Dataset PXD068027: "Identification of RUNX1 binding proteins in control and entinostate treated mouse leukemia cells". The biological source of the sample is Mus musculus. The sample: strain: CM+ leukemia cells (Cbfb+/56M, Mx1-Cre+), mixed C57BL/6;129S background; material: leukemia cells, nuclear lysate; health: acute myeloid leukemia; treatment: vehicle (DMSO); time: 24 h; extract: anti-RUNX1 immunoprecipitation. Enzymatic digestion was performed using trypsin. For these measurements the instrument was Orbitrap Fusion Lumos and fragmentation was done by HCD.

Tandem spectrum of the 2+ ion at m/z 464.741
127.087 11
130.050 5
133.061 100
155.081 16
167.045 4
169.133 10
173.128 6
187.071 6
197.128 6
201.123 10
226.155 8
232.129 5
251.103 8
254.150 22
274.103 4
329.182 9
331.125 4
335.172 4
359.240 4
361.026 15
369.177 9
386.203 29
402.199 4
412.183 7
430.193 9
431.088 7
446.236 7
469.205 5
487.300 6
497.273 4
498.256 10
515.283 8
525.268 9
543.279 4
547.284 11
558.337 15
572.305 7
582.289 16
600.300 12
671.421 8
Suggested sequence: KDLQDPNV
Match confidence: very low, 30%
Assigned peaks: 232.13: y2; 329.18: y3; 600.30: b5; 582.29: b5-H2O; 572.31: a5